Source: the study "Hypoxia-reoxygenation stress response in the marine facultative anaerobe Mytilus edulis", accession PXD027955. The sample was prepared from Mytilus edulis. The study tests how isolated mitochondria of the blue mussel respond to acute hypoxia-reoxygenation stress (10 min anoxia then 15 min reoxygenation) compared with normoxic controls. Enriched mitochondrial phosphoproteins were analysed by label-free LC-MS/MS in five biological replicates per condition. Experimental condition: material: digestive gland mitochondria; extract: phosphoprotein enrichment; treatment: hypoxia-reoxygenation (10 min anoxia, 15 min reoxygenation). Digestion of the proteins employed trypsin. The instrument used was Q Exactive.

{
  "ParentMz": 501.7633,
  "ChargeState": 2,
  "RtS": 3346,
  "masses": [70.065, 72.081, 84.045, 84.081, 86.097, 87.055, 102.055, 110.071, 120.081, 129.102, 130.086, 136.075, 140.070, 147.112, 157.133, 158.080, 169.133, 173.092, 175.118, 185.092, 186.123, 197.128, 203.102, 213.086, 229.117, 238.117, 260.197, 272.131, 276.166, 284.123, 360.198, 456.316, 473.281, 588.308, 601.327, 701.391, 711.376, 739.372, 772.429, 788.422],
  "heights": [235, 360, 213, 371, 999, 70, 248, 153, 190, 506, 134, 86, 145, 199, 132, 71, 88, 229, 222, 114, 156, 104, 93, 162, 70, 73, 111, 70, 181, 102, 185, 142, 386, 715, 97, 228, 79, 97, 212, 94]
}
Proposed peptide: ETAIDLANR
Conf.: high
Modified residues: none | Molecular formula: C41H71N13O16 | Mass error: -2.1 ppm | Share of listed intensity explained: 52% | Cleavages seen: 6 of 8 | Taxon: Mytilus edulis | Observed mass: 1001.512 Da | Order not shown by the fragments: E1-T2, A7-N8
Assignments: y1 175.12, y3 360.20, y4 473.28, y5 588.31, y6 701.39, y7 772.43, y2-NH3 272.13, b2-H2O 213.09, b3-H2O 284.12, a1 102.06, a2 203.10, internal TA 173.09, internal ID 229.12, imm(E-H2O) 84.05, imm(L/I) 86.10, imm(N) 87.06